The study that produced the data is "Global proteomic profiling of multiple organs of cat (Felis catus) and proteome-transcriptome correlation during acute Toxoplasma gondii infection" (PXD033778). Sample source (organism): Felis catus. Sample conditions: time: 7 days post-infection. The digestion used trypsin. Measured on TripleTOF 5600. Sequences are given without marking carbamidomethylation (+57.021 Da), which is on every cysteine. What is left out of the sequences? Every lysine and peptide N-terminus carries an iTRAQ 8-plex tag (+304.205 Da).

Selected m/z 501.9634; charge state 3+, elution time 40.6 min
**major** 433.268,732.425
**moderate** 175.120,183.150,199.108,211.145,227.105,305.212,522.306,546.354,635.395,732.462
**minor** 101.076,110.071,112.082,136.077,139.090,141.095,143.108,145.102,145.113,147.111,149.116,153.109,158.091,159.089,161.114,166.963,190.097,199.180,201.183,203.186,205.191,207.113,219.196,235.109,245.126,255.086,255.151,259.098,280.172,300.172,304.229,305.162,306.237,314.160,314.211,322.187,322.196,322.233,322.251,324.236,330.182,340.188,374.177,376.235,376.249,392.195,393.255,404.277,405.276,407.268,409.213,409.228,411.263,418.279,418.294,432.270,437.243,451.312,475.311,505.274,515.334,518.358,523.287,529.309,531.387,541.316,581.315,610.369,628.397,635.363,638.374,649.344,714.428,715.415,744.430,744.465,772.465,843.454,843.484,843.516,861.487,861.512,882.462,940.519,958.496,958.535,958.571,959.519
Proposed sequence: QLPEPLISFR (near certain)
Intensity explained: 41%
Cleavages seen: 9 of 9
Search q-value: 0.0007
Protein match: Rho GTPase activating protein 45 (ARHGAP45, A0ABI8AA57)
Position in protein: 853-862
Precursor neutral mass: 1502.868 Da
Matched peaks:
mz,ion
158.091,y1-NH3+
175.120,y1+
305.162,y2-NH3+
305.212,intact tag
322.187,y2+
340.188,int LPE
392.195,y3-NH3+
405.276,a1+
409.213,y3+
411.263,int PLIS
433.268,b1+
437.243,int LPEP
505.274,y4-NH3+
518.358,a2+
522.306,y4+
546.354,b2+
635.395,y5+
714.428,y6-H2O+
715.415,y6-NH3+
772.465,b4+
843.484,y7-H2O+
861.487,y7+
940.519,y8-H2O+
958.535,y8+